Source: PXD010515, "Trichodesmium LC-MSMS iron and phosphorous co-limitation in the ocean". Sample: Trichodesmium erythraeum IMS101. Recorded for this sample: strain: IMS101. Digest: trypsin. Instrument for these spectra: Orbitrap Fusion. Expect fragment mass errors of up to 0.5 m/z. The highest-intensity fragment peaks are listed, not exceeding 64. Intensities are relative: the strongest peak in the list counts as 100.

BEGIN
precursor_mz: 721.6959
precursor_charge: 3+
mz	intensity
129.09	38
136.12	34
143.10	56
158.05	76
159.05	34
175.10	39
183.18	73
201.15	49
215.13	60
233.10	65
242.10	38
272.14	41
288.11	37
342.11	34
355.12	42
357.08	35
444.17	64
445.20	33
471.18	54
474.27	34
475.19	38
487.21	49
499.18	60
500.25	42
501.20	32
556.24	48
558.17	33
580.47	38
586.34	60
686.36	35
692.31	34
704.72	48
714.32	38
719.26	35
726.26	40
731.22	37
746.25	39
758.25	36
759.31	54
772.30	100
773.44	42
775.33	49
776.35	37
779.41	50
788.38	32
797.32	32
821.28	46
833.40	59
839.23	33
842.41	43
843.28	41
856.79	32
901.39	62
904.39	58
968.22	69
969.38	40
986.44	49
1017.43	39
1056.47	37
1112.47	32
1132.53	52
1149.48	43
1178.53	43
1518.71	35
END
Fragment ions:
175.10: y1
487.21: y4
586.34: y5
772.30: y7
901.39: y8
759.31: b6
1149.48: b9
839.23: b14++
355.12: b3-H2O
773.44: y7 isotope
Peptide call: KMIQEEFQDLEGEVLQAR [very likely, 90%]
Mods: none; Elemental formula: C93H151N25O32S; Share of listed intensity explained: 18%; Cleavages seen: 7 of 17; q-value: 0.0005; Precursor neutral mass: 2162.066 Da; Order not fixed by the main ion series: K1-E6, F7-D9, G12-E13, L15-A17